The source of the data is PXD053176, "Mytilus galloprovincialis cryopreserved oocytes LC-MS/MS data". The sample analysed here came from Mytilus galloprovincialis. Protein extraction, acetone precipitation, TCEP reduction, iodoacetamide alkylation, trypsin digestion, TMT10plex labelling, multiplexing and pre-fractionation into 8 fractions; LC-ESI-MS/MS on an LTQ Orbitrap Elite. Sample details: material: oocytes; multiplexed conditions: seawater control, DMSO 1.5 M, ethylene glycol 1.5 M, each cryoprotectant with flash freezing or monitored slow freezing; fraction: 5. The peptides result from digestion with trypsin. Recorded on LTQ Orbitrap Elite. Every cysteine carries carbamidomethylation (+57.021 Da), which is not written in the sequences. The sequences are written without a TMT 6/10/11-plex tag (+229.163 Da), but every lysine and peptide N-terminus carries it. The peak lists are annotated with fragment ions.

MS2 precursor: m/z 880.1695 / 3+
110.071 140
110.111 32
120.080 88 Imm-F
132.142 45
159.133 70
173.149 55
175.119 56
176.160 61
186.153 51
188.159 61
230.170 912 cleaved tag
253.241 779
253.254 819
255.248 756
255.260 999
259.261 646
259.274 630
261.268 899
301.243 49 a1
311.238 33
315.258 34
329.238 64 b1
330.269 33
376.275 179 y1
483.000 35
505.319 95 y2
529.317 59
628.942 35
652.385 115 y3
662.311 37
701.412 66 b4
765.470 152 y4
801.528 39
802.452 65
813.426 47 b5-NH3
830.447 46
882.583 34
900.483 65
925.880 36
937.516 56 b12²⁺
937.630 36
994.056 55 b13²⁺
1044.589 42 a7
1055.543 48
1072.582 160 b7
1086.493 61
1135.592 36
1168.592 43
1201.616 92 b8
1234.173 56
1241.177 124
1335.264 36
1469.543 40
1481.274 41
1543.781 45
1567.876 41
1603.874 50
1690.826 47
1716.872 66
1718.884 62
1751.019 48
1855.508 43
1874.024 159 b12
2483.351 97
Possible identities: {"VTRDELEELSKDLFEK": "90%"}
Modified residues: only the fixed ones | Elemental formula: C109[13C]12H199N24[15N]3O37 | Precursor error: +1.2 ppm | Cleavages seen: 8 of 15 | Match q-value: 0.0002 | Organism: Mytilus galloprovincialis | Neutral mass: 2637.487 Da | Order not fixed by the main ion series: T2-D4, E5-E7, L9-D12